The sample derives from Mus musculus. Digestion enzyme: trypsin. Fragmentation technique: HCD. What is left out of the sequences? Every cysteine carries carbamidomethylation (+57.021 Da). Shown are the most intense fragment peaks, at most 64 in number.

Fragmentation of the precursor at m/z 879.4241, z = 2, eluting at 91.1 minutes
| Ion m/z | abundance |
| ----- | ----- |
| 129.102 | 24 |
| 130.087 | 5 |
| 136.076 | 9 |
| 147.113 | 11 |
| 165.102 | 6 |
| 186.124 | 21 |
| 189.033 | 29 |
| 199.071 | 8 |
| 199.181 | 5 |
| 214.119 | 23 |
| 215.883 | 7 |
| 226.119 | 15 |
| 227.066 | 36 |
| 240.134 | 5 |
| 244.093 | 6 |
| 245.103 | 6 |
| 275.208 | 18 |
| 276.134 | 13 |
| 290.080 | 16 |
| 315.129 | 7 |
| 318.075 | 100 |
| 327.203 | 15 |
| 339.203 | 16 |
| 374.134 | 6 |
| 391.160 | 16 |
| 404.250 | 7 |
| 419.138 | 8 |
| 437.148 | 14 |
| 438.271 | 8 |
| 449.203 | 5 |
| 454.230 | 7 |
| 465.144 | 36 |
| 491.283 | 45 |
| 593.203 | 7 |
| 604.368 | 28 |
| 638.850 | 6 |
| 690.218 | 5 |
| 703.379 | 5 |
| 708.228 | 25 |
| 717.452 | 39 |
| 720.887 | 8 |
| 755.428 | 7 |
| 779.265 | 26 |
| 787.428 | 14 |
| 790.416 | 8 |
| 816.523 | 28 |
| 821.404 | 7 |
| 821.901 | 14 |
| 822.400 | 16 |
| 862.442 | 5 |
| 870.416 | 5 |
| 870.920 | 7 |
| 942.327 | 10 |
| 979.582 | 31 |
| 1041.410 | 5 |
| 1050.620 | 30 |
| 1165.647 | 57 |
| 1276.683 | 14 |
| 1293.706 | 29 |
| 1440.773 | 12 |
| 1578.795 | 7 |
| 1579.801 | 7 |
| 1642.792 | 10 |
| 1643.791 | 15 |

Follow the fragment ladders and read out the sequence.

The precursor at m/z 879.4241 with charge 2+ has a neutral mass of 1756.834 Da.

y ladder as read from the C-terminus, with water plus a proton (19.018) as the base:
y1 147.113: +128.095 = K
y2 275.208: +128.095 = K
y3 404.250: +129.042 = E
y4 491.283: +87.033 = S
y5 604.368: +113.085 = L/I
y6 717.452: +113.084 = L/I
y7 816.523: +99.071 = V
y8 979.582: +163.059 = Y
y9 1050.620: +71.038 = A
y10 1165.647: +115.027 = D
y11 1293.706: +128.059 = Q
y12 1440.773: +147.067 = F
What is left from the last y ion to MH+: 317.07 = a stretch of undetermined residues

The b-ion series, read from the N-terminus, with a start of 1.007 (one proton):
b1 189.033: +188.026 = C(+57.02) with the terminal +27.99
b2 318.075: +129.042 = E
b3 465.144: +147.069 = F
b4 593.203: +128.059 = Q
b5 708.228: +115.025 = D
b6 779.265: +71.037 = A
b7 942.327: +163.062 = Y

Answer: the peptide is [+27.9949]-CEFQDAYVLLSEKK, with calculated mass 1756.834 Da. The masses do not tell L from I, so that choice is not read from the ladders.

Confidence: 0.90
Assignments: 129.102: y1-18, 130.087: y1-17, 136.076: imm(Y), 147.113: y1, 189.033: b1, 244.093: internal-QD, 275.208: y2, 276.134: internal-FQ, 290.080: a2, 315.129: internal-QDA, 318.075: b2, 391.160: internal-FQD, 404.250: y3, 437.148: a3, 449.203: internal-DAYV, 465.144: b3, 491.283: y4, 593.203: b4, 604.368: y5, 690.218: b5-18, 708.228: b5, 717.452: y6, 720.887: y12^2+, 779.265: b6, 816.523: y7, 870.416: p-18^2+, 870.920: p-18^2+ iso1, 942.327: b7, 979.582: y8, 1050.620: y9, 1165.647: y10, 1276.683: y11-17, 1293.706: y11, 1440.773: y12